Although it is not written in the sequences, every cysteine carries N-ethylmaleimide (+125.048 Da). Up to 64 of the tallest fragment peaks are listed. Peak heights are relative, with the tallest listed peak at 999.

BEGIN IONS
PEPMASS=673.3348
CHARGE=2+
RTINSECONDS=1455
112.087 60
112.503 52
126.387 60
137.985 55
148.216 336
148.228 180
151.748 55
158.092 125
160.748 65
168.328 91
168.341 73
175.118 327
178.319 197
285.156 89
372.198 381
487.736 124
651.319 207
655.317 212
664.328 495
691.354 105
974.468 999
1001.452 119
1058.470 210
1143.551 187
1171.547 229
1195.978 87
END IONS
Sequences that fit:
* GGTRPGETMNGLR (0.85)
PTMs: none; Calculated mass: 1344.6568 Da; Precursor error: -1.3 ppm; Matched intensity: 72%; Cleavages seen: 5 of 12; Protein: Eukaryotic translation initiation factor 3 subunit G (TIF35, A0A061ADG0); Residues: 184-196; Residues the ladder does not order: G1-R4, P5-E7, T8-N10
Assignments:
Imm-R-NH3: 112.087
y1-NH3: 158.092
y1: 175.118
NGL internal: 285.156
b4: 372.198
y9++: 487.736
b7: 655.317
p-H2O++: 664.328
y6: 691.354
y9: 974.468
b10: 1001.452
b11: 1058.470
a12: 1143.551
b12: 1171.547

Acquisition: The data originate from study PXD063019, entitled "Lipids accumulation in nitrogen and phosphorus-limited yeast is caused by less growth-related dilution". Species in the dataset: Yarrowia lipolytica and Rhodotorula toruloides. The sample: strain: IFO0880; material: cells; method: label-free data-dependent acquisition, Orbitrap Fusion Lumos. Cleavage enzyme: trypsin. Method used for fragmentation: HCD.